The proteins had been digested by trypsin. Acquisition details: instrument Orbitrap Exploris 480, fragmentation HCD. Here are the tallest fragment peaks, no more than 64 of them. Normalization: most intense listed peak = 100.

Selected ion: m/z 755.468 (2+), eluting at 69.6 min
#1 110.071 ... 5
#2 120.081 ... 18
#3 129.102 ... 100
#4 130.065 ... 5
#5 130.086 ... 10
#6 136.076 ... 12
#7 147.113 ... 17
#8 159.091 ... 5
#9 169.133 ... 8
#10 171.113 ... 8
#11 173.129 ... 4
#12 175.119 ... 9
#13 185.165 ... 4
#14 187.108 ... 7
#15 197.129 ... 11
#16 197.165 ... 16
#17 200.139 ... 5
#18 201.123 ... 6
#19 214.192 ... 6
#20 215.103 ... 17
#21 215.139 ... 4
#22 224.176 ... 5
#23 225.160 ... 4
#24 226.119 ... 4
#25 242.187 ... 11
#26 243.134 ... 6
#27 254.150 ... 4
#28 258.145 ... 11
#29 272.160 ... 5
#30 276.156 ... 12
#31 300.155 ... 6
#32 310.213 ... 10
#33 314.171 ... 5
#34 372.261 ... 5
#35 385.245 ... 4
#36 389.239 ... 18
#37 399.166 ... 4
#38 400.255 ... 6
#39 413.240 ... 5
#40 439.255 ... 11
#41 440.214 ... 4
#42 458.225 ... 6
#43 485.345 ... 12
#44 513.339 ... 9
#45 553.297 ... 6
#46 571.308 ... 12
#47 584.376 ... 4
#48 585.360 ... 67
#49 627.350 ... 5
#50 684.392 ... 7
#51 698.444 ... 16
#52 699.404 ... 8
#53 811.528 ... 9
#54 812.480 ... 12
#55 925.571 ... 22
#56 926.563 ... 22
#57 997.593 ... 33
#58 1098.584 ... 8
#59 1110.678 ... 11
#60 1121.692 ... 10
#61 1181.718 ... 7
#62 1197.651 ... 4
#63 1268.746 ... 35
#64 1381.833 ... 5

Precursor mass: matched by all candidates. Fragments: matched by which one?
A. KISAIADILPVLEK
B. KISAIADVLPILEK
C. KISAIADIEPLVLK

Select A (KISAIADILPVLEK). Count the b and y ions that match: 20 for A, 16 for B and 15 for C.

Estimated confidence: 0.99
Assignments:
ion	m/z
y1-H2O	129.102
y1-NH3	130.086
y1	147.113
internal-PV-CO	169.133
internal-IS-CO	173.129
internal-PV	197.129
internal-IS	201.123
a2	214.192
internal-LE-CO	215.139
b2-H2O	224.176
b2-NH3	225.160
b2	242.187
internal-LE	243.134
internal-ISA-H2O	254.150
y2-H2O	258.145
internal-ISA	272.160
y2	276.156
internal-IAD	300.155
internal-LPV	310.213
a4	372.261
internal-ISAI	385.245
y3	389.239
b4	400.255
internal-IADI	413.240
internal-DILP	439.255
a5	485.345
b5	513.339
b6	584.376
y5	585.360
y6	698.444
b7	699.404
y7	811.528
b8	812.480
b9	925.571
y8	926.563
y9	997.593
y10	1110.678
b11	1121.692
y11	1181.718
y12	1268.746
y13	1381.833